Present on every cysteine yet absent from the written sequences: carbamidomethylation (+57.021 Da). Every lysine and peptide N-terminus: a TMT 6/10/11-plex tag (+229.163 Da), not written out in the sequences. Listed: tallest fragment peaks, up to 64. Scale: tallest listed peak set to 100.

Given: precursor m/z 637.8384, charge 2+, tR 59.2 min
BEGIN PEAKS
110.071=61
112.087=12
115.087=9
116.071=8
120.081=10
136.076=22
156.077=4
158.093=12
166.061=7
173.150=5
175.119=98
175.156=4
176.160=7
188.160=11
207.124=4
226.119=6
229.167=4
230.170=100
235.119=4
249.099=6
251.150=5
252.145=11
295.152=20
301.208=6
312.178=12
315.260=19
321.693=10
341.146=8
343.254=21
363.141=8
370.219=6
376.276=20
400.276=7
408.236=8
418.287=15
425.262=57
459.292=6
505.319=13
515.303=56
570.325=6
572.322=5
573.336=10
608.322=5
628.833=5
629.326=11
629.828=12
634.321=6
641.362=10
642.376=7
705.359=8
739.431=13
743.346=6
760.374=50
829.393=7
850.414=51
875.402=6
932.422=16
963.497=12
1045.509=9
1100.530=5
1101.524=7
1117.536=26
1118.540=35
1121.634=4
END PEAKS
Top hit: IGN(+0.98)GYDIHR, confident
Mods: deamidation on N3
Share of listed intensity explained: 66%
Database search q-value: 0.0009
Source protein: 2-C-methyl-D-erythritol 2,4-cyclodiphosphate synthase (ispF, Q31P19)
Taxon: Synechococcus elongatus
Residues the ladder does not order: Y5-D6
Marked peaks: 175.119 is y_1; 312.178 is y_2; 425.262 is y_3; 760.374 is y_6; 875.402 is y_7; 932.422 is y_8; 343.254 is b_1; 400.276 is b_2; 515.303 is b_3; 572.322 is b_4; 850.414 is b_6; 963.497 is b_7; 158.093 is y_1-NH3; 295.152 is y_2-NH3; 408.236 is y_3-NH3; 743.346 is y_6-NH3; 315.260 is a_1; 628.833 is prec-H2O++; 629.326 is prec-NH3++; 251.150 is int(IH); 110.071 is immonium H; 112.087 is immonium R-NH3; 136.076 is immonium Y; 230.170 is whole tag; 629.828 is prec-NH3++ M+1

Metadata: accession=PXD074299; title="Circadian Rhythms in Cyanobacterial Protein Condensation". The sample was prepared from Synechococcus elongatus PCC 7942 = FACHB-805. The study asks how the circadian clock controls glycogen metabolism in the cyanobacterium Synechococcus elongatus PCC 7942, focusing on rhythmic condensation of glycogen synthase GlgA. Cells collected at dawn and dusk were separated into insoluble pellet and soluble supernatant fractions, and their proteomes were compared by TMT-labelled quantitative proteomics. Conditions of this sample: strain: PCC 7942; time: dawn; extract: soluble supernatant fraction. The proteins underwent trypsin digestion. These are HCD spectra acquired on Orbitrap Fusion Lumos.